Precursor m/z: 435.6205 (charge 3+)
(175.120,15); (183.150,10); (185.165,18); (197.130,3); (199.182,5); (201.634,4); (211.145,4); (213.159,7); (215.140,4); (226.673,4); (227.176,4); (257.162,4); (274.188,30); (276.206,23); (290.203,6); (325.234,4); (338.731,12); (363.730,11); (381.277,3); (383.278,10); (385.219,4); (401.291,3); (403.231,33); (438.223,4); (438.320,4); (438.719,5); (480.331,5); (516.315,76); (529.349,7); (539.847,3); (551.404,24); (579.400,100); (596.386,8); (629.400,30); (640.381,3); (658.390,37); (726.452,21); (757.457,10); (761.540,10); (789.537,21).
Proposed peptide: LLRPVPLLEVR (99%)
Modified residues: none; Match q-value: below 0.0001; Protein: DNA ligase (ligA, A0A1M6IUE0); Residues: 162-172
Peak assignments: 175.12 [y1+], 274.19 [y2+], 403.23 [y3+], 516.32 [y4+], 629.40 [y5+], 726.45 [y6+], 363.73 [y6++], 539.85 [y9++], 596.39 [y10++], 227.18 [b2+], 383.28 [b3+], 480.33 [b4+], 579.40 [b5+], 290.20 [b5++], 338.73 [b6++], 789.54 [b7+], 257.16 [y2-NH3+], 385.22 [y3-H2O+], 199.18 [a2+], 551.40 [a5+], 761.54 [a7+], 183.15 [internal PL-CO], 197.13 [internal PV], 211.15 [internal PL]

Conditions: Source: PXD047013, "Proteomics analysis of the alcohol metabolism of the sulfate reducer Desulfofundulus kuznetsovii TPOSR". The sample originates from Desulfofundulus sp. TPOSR. The sample: strain: TPOSR (DSM 110707); genome: GCF_011393055.1; material: cells; treatment: lactate (20 mM) as electron donor; time: mid-exponential phase. The protein sample was treated with trypsin for digestion. For these measurements the instrument was Orbitrap Exploris 480 and fragmentation was done by HCD.